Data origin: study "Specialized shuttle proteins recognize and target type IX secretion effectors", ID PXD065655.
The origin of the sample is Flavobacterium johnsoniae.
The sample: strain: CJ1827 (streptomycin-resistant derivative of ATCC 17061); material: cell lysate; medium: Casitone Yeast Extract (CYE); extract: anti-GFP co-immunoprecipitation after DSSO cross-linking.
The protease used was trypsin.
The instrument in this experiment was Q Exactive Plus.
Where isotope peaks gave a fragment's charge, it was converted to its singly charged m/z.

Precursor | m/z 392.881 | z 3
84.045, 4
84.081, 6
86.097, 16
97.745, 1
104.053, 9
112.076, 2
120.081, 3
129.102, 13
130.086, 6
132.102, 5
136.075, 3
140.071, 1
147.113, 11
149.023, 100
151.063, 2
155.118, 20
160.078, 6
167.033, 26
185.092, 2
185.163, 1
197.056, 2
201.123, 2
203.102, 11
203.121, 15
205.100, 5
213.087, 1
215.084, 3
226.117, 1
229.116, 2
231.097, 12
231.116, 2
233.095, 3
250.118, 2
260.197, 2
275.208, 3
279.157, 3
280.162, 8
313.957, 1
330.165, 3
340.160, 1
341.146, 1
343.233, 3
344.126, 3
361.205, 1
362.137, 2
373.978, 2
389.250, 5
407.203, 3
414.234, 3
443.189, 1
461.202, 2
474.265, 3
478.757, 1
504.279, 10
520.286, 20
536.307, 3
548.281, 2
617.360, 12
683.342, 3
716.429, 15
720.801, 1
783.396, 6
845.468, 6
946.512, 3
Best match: VMTEVLDNKK
Probability correct: 99%
Chemical formula: C50H89N13O17S
Theoretical neutral mass: 1175.6220 Da
Backbone bonds with an ion: 8 of 9
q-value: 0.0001
Neutral mass: 1175.621 Da
Order not fixed by the main ion series: V1-M2
Peak labels: 147.113 [y1]; 275.208 [y2]; 389.250 [y3]; 504.279 [y4]; 617.360 [y5]; 716.429 [y6]; 845.468 [y7]; 946.512 [y8]; 231.116 [b2]; 461.202 [b4]; 129.102 [y1-H2O]; 130.086 [y1-NH3]; 414.234 [y7-H2O^2]; 203.121 [a2]; 330.165 [internal TEV]; 344.126 [internal MTE-H2O]; 362.137 [internal MTE]; 84.045 [immonium E-H2O]; 84.081 [immonium K-NH3]; 86.097 [immonium L/I]; 104.053 [immonium M]